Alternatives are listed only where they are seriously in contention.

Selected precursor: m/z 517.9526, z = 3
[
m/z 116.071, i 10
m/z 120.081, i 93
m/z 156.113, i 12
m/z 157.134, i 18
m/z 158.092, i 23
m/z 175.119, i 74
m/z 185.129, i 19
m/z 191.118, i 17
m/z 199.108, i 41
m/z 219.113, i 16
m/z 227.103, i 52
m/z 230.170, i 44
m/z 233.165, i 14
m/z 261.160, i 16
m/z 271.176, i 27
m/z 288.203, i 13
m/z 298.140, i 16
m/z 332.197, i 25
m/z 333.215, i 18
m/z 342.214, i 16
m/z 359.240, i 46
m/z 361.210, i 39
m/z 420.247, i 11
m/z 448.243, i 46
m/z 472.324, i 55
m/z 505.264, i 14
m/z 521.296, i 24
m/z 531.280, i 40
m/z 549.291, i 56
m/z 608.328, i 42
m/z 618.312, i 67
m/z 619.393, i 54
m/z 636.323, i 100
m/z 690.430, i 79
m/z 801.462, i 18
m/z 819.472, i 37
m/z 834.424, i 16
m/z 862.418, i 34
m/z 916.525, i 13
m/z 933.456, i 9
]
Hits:
1) (+229.16)-MSTSPEAFLALR (confidence 99%)
Molecular formula: C66[13C]4H115N16[15N]O20S; Theoretical neutral mass: 1550.8330 Da; Cleavages seen: 11 of 11; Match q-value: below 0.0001; From protein: DNA-dependent protein kinase catalytic subunit (PRKDC, P78527); Position in protein: 3890-3901; Protein's organism: Homo sapiens; Observed mass: 1550.836 Da
Matched peaks: y1 175.119 | y2 288.203 | y3 359.240 | y4 472.324 | y5 619.393 | y6 690.430 | y7 819.472 | y8 916.525 | b1 361.210 | b2 448.243 | b3 549.291 | b4 636.323 | b6 862.418 | b7 933.456 | y1-NH3 158.092 | y2-NH3 271.176 | y3-NH3 342.214 | y7-H2O 801.462 | b3-H2O 531.280 | b4-H2O 618.312 | a1 333.215 | a2 420.247 | a3 521.296 | a4 608.328 | a6 834.424 | LA-CO internal 157.134 | LA internal 185.129 | AF-CO internal 191.118 | PE-CO internal 199.108 | AF internal 219.113 | PE internal 227.103 | FL-CO internal 233.165 | FL internal 261.160 | PEA internal 298.140 | AFL internal 332.197 | imm. F 120.081 | whole tag 230.170

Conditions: Sample source (organism): Homo sapiens. Sample conditions: run type: fraction series; material: cells; fraction: 6. Digestion protease: trypsin. Fragmentation: HCD; instrument: Q Exactive HF.